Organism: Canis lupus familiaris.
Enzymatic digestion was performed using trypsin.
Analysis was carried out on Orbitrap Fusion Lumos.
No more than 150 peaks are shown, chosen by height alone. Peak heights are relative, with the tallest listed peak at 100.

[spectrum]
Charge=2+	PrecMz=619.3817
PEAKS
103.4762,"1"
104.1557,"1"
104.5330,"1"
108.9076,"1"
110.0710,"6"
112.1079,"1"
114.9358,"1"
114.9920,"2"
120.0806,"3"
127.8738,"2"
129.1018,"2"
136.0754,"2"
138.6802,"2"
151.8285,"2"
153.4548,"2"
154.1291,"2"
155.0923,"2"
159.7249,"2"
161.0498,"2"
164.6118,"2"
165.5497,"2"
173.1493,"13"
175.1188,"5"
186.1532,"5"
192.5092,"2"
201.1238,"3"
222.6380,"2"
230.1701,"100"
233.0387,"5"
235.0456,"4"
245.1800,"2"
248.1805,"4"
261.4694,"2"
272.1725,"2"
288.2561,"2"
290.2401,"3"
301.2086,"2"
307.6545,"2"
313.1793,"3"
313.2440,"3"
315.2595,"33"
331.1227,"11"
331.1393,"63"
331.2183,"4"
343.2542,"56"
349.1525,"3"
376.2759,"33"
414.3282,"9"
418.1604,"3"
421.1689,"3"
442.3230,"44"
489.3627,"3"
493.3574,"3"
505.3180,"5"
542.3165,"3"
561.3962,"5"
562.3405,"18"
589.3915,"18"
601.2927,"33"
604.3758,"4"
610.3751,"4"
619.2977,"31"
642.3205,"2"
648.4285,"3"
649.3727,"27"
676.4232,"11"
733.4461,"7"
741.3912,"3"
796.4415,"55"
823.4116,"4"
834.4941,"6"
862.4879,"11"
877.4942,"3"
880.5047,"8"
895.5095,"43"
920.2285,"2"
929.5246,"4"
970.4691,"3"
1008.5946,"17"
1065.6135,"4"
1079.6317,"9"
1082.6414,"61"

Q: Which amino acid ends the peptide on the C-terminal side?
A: The residue is lysine (K).

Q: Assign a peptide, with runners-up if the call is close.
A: {"[TMT6plex]-LVFSGEK[TMT6plex]": "99%"}

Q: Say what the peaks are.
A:
* 230.1701 = cleaved tag
* 343.2542 = b1+
* 796.4415 = y5+
* 442.3230 = b2+
* 895.5095 = y6+
* 315.2595 = a1+
* 376.2759 = y1+
* 649.3727 = y4+
* 589.3915 = b3+
* 562.3405 = y3+
* 676.4232 = b4+
* 862.4879 = b6+
* 414.3282 = a2+
* 733.4461 = b5+
* 834.4941 = a6+
* 561.3962 = a3+
* 505.3180 = y2+
* 610.3751 = precursor-H2O++
* 120.0806 = immonium F
* 648.4285 = a4+
* 877.4942 = y6-H2O+
* 421.1689 = internal FSGE

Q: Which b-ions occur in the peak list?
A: b1, b2, b3, b4, b5 and b6.

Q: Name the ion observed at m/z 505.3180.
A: The peak at m/z 505.3180 belongs to y2+, i.e. the last 2 residues (EK), charge 1+.

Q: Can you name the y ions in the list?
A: y1, y2, y3, y4, y5 and y6.

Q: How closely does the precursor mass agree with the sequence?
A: That is an error of +0.4 ppm, since the calculated m/z is 619.3815.